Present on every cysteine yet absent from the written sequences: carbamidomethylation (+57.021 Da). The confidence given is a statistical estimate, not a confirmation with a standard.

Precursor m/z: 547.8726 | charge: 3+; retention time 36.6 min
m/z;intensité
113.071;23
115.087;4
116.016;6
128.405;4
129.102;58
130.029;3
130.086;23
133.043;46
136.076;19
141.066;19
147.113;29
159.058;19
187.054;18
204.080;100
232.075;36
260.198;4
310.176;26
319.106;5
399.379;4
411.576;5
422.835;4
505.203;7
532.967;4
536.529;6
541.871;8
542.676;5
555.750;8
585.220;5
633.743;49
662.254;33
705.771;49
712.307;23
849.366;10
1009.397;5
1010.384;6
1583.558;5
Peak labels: a2 204.08, y1-H2O 129.10, y11^2 705.77, y9^2 633.74, a1 133.04, b2 232.08, y10^2 662.25, y1 147.11, y2 310.18, y5 712.31, y1-NH3 130.09, Imm-Y 136.08, y6 849.37, parent-H2O^3 541.87, y7^2 505.20, y7 1009.40, b3 319.11, y8^2 585.22
Peptide call: CASGPCCHNCQYK (confidence 99%)
Elemental formula: C63H96N22O22S4
Theoretical neutral mass: 1640.5952 Da
Precursor error: +0.4 ppm
Cleavages seen: 9 of 12
Protein match: Uncharacterized protein (TRIADDRAFT_32445, B3SAV6)
Location: 273-285
Order taken from the database: C1-A2, N9-Q11

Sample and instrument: The material is from Trichoplax sp. H2. Sample conditions: material: whole animals. The digesting enzyme was trypsin. MS instrument: Q Exactive | fragmentation: HCD.